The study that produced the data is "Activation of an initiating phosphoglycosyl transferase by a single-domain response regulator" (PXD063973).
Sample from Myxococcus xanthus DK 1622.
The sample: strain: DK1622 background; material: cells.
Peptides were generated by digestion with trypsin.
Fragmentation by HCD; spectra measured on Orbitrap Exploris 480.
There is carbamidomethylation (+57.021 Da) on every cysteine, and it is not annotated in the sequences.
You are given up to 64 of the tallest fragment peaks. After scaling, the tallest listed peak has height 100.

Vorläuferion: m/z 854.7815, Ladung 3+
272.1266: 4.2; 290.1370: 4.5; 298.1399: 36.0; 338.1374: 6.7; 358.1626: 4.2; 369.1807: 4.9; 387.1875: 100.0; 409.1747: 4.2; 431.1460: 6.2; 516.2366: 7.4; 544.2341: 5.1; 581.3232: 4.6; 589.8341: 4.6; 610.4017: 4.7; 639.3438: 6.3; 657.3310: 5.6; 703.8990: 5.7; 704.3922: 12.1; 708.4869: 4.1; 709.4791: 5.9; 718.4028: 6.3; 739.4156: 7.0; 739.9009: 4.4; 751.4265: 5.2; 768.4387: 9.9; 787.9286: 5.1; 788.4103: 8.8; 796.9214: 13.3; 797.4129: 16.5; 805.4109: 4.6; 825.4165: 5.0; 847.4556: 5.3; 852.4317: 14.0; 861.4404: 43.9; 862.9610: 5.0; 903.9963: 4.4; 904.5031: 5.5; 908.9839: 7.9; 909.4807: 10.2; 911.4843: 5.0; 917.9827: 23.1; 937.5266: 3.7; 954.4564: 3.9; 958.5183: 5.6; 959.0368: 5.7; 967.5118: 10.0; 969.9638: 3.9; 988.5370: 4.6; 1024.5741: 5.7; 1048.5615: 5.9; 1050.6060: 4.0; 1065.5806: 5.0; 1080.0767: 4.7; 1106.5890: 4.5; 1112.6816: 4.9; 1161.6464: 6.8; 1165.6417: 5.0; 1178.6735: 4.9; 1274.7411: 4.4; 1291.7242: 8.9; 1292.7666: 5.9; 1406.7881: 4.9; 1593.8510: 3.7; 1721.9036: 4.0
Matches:
1) QIGEALRPAEIIDADELVLEPEAA, probability 0.99
Modifications: none
Molecular formula: C112H184N28O40
Precursor error: +0.1 ppm
Share of listed intensity explained: 71%
Protein: Cyclic nucleotide-binding domain protein (MXAN_2521, Q1D9D3)
Position in protein: 426-449
Order not shown by the fragments: Q1-R7, P8-E10, E22-A24
Fragment matches:
272.1266: 4.2 y3-H2O; 290.1370: 4.5 y3; 298.1399: 36.0 internal PAE; 338.1374: 6.7 none; 358.1626: 4.2 internal DEL; 369.1807: 4.9 y4-H2O; 387.1875: 100.0 y4; 409.1747: 4.2 none; 431.1460: 6.2 internal DADE; 516.2366: 7.4 y5; 544.2341: 5.1 none; 581.3232: 4.6 b11-NH3^2; 589.8341: 4.6 b11^2; 610.4017: 4.7 none; 639.3438: 6.3 internal PAEIID; 657.3310: 5.6 none; 703.8990: 5.7 b13^2; 704.3922: 12.1 none; 708.4869: 4.1 none; 709.4791: 5.9 none; 718.4028: 6.3 none; 739.4156: 7.0 b14^2; 739.9009: 4.4 none; 751.4265: 5.2 b7-NH3; 768.4387: 9.9 b7; 787.9286: 5.1 b15-H2O^2; 788.4103: 8.8 b15-NH3^2; 796.9214: 13.3 b15^2; 797.4129: 16.5 none; 805.4109: 4.6 none; 825.4165: 5.0 none; 847.4556: 5.3 none; 852.4317: 14.0 b16-H2O^2; 861.4404: 43.9 b16^2; 862.9610: 5.0 none; 903.9963: 4.4 none; 904.5031: 5.5 none; 908.9839: 7.9 b17-H2O^2; 909.4807: 10.2 b17-NH3^2; 911.4843: 5.0 none; 917.9827: 23.1 b17^2; 937.5266: 3.7 none; 954.4564: 3.9 none; 958.5183: 5.6 b18-H2O^2; 959.0368: 5.7 none; 967.5118: 10.0 b18^2; 969.9638: 3.9 none; 988.5370: 4.6 none; 1024.5741: 5.7 none; 1048.5615: 5.9 b10-NH3; 1050.6060: 4.0 none; 1065.5806: 5.0 b10; 1080.0767: 4.7 b20-NH3^2; 1106.5890: 4.5 none; 1112.6816: 4.9 none; 1161.6464: 6.8 b11-NH3; 1165.6417: 5.0 none; 1178.6735: 4.9 b11; 1274.7411: 4.4 b12-NH3; 1291.7242: 8.9 b12; 1292.7666: 5.9 none; 1406.7881: 4.9 b13; 1593.8510: 3.7 none; 1721.9036: 4.0 b16